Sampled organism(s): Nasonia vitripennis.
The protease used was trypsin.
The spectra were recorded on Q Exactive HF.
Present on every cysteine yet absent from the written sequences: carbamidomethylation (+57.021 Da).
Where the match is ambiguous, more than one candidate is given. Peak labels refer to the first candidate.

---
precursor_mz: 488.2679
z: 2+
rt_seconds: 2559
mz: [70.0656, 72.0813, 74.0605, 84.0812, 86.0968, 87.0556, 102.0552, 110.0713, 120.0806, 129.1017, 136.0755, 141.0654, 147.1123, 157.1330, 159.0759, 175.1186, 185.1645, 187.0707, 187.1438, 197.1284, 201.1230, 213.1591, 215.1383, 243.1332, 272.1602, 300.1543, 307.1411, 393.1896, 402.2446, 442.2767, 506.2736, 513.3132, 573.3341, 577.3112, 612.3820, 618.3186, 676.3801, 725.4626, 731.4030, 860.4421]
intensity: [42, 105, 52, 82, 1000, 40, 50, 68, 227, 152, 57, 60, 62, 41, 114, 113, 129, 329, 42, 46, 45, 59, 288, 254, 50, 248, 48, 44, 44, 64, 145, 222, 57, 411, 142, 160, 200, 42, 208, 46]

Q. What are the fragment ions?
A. immonium V 72.0813 | immonium L/I 86.0968 | immonium E 102.0552 | a(2) 159.0759 | y(1) 175.1186 | internal LV-CO 185.1645 | b(2) 187.0707 | internal LV 213.1591 | a(3) 272.1602 | b(3) 300.1543 | y(3) 393.1896 | y(4)-CH4SO 442.2767 | y(4) 506.2736 | y(5)-CH4SO 513.3132 | y(5) 577.3112 | y(6)-CH4SO 612.3820 | y(6) 676.3801 | y(7)-CH4SO 725.4626

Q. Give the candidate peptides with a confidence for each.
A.
- GELVALM[Oxidation]AR [0.99]
Apparently also in the isolation window: IEISELNR (2+, m/z 487.27): b(2) 243.1332 | y(3) 402.2446 | y(5) 618.3186 | y(6) 731.4030 | y(7) 860.4421